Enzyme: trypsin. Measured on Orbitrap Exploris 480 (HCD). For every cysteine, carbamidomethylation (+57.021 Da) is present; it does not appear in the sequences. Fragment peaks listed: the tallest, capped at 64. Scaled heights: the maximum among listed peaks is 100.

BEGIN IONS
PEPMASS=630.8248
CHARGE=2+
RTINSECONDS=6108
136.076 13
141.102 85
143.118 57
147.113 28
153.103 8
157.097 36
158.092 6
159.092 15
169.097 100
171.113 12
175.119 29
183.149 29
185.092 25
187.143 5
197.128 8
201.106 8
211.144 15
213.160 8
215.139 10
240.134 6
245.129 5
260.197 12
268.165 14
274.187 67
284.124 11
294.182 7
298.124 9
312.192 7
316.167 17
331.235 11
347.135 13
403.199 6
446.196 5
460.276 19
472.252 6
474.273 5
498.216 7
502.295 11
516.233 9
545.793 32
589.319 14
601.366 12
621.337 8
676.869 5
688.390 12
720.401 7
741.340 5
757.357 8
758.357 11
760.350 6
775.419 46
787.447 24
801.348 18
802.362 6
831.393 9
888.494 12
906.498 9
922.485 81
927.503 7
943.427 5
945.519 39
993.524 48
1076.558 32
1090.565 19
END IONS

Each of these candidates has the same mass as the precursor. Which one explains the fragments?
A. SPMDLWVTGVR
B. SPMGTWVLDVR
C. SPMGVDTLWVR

B
b and y ions with a match: 5 for A, 9 for B and 6 for C.

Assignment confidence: 0.99
Peak annotations: {"y1": 175.119, "y2": 274.187, "y4": 502.295, "y5": 601.366, "y6": 787.447, "y7": 888.494, "y8": 945.519, "y9": 1076.558, "b2": 185.092, "y1-NH3": 158.092, "y8-H2O": 927.503, "b3-H2O": 298.124, "b7-H2O": 741.340, "a2": 157.097, "Imm-W": 159.092}
Another precursor seems to contribute: GIPAFSVEEALK (2+, m/z 630.85): y1 147.113, b2 171.113, y2 260.197, b3 268.165, y3 331.235, y4 460.276, y5 589.319, y6 688.390, y7 775.419, y8 922.485, y9 993.524